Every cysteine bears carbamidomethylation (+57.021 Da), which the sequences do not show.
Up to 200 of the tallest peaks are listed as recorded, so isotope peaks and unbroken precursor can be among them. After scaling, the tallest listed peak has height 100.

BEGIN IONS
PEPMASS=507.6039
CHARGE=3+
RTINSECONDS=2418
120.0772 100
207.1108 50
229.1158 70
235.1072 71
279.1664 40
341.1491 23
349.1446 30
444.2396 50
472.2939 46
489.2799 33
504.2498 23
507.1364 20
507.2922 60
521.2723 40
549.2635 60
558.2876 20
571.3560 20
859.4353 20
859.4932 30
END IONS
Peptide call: SFSNIISTLNPEAK
Probability correct: 0.90
Mods: none | Theoretical neutral mass: 1519.7882 Da | Precursor error: +1.1 ppm | Explained intensity: 51% | Backbone bonds with an ion: 5 of 13 | Source protein: Glutaminyl-peptide cyclotransferase (Qpct, Q9CYK2) | Location: 120-133 | Taxon: Mus musculus | Observed mass: 1519.790 Da | Order not shown by the fragments: S1-F2, S3-I5, S7-L9, P11-K14
Fragment matches: Imm-F (120.0772); a2 (207.1108); b2 (235.1072); y4 (444.2396); a5 (521.2723); b5 (549.2635); y5 (558.2876); y8 (859.4353)

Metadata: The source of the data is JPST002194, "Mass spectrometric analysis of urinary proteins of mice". Species sampled: Mus musculus. Protease used: trypsin. MS used: TripleTOF 5600.